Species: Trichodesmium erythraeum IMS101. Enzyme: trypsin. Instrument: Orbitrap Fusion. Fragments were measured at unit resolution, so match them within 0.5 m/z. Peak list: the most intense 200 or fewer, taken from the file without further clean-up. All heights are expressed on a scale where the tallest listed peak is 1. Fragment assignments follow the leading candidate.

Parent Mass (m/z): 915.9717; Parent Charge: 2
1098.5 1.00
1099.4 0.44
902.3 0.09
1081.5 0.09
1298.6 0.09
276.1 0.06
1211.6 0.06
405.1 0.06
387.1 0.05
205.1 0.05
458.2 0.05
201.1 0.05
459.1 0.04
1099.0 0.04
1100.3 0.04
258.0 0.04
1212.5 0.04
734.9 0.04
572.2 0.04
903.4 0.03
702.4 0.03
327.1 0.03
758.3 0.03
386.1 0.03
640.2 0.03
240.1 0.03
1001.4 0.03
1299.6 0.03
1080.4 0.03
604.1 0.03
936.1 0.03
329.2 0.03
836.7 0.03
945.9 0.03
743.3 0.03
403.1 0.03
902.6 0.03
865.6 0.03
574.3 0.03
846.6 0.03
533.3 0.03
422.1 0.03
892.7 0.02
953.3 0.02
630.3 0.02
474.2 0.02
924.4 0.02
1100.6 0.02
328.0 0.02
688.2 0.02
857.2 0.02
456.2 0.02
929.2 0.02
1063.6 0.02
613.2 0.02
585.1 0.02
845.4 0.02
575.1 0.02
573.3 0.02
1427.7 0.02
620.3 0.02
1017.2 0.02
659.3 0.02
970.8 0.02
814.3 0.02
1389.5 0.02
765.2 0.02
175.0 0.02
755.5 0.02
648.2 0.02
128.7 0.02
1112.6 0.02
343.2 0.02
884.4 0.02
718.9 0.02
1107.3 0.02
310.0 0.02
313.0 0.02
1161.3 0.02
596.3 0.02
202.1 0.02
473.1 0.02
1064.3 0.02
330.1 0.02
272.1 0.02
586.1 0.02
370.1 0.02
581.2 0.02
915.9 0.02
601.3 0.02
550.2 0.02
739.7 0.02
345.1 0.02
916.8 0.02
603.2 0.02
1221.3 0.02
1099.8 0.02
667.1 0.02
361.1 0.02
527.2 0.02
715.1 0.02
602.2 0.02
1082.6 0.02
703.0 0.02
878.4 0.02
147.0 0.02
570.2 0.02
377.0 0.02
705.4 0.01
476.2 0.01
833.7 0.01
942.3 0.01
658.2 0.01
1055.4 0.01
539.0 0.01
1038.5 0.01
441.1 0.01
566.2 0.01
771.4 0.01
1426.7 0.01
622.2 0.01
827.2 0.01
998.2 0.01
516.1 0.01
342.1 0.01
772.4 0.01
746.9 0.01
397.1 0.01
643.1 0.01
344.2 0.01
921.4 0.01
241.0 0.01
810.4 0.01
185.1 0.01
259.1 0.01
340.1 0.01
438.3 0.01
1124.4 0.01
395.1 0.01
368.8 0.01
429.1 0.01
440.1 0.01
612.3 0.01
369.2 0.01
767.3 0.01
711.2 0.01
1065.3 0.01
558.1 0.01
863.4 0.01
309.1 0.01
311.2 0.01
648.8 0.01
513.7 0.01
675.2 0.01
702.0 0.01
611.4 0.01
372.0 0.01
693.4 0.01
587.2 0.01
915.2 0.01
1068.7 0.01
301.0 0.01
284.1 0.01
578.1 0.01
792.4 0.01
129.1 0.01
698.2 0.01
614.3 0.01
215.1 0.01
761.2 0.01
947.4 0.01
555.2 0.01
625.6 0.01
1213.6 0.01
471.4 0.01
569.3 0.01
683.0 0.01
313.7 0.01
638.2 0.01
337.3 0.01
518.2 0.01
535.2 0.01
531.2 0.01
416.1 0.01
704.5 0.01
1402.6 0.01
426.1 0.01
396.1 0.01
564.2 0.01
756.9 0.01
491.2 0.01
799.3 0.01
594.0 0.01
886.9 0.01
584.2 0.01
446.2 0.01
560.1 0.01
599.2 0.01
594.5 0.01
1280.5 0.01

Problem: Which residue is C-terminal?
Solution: Arginine, symbol R.

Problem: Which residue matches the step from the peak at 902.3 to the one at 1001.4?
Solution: The residue matching the gap of 99.1 is valine (V), residue mass 99.1.

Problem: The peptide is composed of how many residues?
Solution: The peptide has 18 residues.

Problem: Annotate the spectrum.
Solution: y5 at 572.2 | y7 +GE at 758.3 | y8 +S at 845.4 | y9 +G at 902.3 | y10 +V at 1001.4 | y11 +P at 1098.5 | y12 +I at 1211.6 | y13 +S at 1298.6 | b2 +FG at 205.1 | b3 +A at 276.1 | b4 +E at 405.1 | b5 +Q at 533.3 | b6 +S at 620.3 | y11-H2O at 1080.4 | y11-NH3 at 1081.5 | b3-H2O at 258.0 | b4-H2O at 387.1 | y11-NH3 13C at 1082.6 | y12 13C at 1212.5 | y13 13C at 1299.6

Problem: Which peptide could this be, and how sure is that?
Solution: FGAEQSIPVGSGEIGLNR
Certainty: 99%
Other possibilities: none in contention

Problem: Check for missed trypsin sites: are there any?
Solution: Zero missed sites.